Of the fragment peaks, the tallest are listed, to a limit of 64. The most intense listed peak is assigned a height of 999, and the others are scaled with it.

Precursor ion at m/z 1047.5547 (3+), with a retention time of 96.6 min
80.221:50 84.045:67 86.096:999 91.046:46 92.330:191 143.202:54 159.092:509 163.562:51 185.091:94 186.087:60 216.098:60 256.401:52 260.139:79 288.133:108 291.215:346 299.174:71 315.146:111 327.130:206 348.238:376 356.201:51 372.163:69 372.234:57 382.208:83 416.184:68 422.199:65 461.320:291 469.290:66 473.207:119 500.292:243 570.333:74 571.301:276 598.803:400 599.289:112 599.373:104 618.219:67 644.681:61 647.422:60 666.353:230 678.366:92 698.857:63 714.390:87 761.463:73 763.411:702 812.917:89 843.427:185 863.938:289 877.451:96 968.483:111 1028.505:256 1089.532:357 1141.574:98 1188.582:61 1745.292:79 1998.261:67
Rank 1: (itraq4)-NIQVDEANLLTWQGLIVPDNPPYDK(itraq4)
Confidence: 99%
PTMs: an iTRAQ 4-plex tag on the N-terminus and an iTRAQ 4-plex tag on K25
Calculated monoisotopic mass: 3139.6433 Da
Bond coverage: 12 of 24
Measured neutral mass: 3139.642 Da
Order taken from the database: N1-I2, A7-N8, L9-I16, P18-D19, P22-D24
Fragment assignments:
- immonium E-H2O, 84.045
- immonium L/I, 86.096
- immonium W, 159.092
- internal-AN, 186.087
- internal-TW-CO, 260.139
- internal-TW, 288.133
- y1, 291.215
- internal-WQ, 315.146
- internal-PDN, 327.130
- internal-WQG, 372.163
- b2, 372.234
- y5++, 382.208
- b3, 500.292
- b4, 599.373
- y4, 666.353
- b5, 714.390
- y5, 763.411
- b6, 843.427
- y6, 877.451
- b8, 1028.505
- y8, 1089.532
- y9, 1188.582

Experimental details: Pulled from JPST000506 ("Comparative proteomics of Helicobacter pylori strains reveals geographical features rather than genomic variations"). Sample details: organism: Helicobacter pylori. Enzyme used for proteolysis: trypsin.